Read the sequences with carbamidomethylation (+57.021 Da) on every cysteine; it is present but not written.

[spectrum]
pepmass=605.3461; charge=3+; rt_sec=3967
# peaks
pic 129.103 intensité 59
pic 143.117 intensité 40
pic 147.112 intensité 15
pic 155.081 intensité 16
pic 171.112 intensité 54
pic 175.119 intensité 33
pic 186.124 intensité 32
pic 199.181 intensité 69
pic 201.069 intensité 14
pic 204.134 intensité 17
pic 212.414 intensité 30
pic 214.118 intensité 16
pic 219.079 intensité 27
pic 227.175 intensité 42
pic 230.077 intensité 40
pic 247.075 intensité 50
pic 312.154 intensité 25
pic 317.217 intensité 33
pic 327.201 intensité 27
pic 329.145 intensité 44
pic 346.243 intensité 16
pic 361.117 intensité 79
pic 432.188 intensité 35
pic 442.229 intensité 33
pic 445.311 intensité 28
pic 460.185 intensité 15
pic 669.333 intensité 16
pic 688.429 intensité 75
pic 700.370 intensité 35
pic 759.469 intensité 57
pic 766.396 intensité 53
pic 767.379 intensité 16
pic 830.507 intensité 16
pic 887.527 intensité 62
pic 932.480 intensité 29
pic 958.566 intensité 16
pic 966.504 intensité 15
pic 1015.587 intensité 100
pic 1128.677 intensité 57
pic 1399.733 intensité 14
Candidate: MDNVLIIGAGAAGSVVAKK
Assignment confidence: 0.99
Elemental formula: C79H140N22O24S | Bonds covered: 13 of 18
What each peak is:
y1	147.11
y3	346.24
y4	445.31
y7	688.43
y8	759.47
y9	830.51
y10	887.53
y11	958.57
y12	1015.59
y13	1128.68
b2	247.08
b3	361.12
b4	460.19
y1-H2O	129.10
b6-NH3	669.33
b10-H2O	966.50
a2	219.08
a4	432.19
internal-IG-CO	143.12
internal-IG	171.11
internal-NV-CO	186.12
internal-LI-CO	199.18
internal-NV	214.12
internal-LI	227.18
internal-DN	230.08
internal-NVL	327.20
internal-DNV	329.15
internal-DNVL	442.23

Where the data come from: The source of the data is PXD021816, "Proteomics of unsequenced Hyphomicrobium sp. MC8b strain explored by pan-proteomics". The sample is from Hyphomicrobium sp. MC8b. Recorded for this sample: strain: MC8b; material: cells; medium: mineral minimal medium; time: exponential phase; genome: PRJEB40967. The digestion used trypsin. Instrument: Q Exactive HF.